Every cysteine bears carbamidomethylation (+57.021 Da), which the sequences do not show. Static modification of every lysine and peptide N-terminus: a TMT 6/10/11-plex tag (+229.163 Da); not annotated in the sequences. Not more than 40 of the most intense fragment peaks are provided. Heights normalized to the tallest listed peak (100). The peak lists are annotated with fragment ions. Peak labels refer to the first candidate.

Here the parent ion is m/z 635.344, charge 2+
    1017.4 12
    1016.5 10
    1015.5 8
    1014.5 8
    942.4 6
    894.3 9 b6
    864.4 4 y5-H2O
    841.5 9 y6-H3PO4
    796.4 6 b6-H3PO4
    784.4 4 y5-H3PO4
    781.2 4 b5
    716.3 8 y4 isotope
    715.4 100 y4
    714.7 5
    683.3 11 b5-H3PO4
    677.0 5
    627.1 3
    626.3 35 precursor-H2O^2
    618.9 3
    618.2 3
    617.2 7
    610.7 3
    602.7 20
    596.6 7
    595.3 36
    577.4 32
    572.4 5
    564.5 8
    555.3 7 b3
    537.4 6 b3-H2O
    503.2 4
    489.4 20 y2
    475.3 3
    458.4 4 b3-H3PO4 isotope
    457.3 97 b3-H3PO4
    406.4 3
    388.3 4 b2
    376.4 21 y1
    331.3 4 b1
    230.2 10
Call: TGS(ph)PEIK (99%)
Modified residues: phosphorylation on S3
Monoisotopic mass: 1268.6783 Da
Explained intensity: 63%
Cleavages seen: 5 of 6
From protein: Histone-lysine N-methyltransferase NSD3 (NSD3, Q9BZ95)
Position in protein: 148-154
Neutral mass: 1268.673 Da

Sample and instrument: Sample source (organism): Homo sapiens. Conditions of this sample: strain: HEK293T; material: cells; extract: phosphopeptide enrichment (Fe-NTA); fraction: 4. Enzymatic digestion was performed using trypsin. MS/MS on Orbitrap Fusion Lumos, fragmentation by CID. Expect fragment mass errors of up to 0.5 m/z.